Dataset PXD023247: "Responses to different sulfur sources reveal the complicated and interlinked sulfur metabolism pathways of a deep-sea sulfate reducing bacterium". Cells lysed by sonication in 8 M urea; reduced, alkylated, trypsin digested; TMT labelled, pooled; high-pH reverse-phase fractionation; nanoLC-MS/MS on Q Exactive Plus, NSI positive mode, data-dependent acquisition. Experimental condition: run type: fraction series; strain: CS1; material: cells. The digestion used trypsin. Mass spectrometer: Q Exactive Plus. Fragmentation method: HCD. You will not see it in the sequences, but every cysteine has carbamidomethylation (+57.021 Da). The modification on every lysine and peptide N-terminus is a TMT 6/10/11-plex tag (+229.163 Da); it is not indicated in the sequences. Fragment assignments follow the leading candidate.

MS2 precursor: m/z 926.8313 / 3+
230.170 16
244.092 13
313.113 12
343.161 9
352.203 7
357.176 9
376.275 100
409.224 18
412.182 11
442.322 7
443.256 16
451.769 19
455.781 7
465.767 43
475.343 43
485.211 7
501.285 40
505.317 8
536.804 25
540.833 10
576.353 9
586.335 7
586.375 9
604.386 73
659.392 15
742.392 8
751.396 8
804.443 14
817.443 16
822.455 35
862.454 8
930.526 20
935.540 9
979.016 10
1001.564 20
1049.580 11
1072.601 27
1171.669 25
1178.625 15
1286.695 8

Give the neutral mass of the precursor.
Mass (neutral) 2777.472 Da, computed as (m/z − 1.00728) × 3.

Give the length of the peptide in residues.
20 residues in total.

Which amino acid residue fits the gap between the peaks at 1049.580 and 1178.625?
It works out to 129.045, which fits glutamate (E) (residue mass 129.043).

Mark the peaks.
376.275 y1, 475.343 y2, 604.386 y3, 822.455 y4, 935.540 y5, 1049.580 y6, 1178.625 y7, 442.322 b2, 817.443 b5, 930.526 b6, 1001.564 b7, 1072.601 b8, 1171.669 b9, 1286.695 b10, 586.375 y3-H2O, 804.443 y4-H2O, 244.092 int(DQ), 343.161 int(VDQ), 357.176 int(ENL), 230.170 intact tag

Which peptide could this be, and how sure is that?
IVNM[+15.9949]NIAAVDQSVENLW[+31.9898]EVK
Match confidence: 90%
Other possibilities: nothing close

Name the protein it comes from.
Pyruvate:ferredoxin oxidoreductase (nifJ, A0ABX6NC80), residues 595 to 614.

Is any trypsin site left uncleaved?
Zero.

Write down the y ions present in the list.
y1, y2, y3, y4, y5, y6 and y7.

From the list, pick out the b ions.
b2, b5, b6, b7, b8, b9 and b10.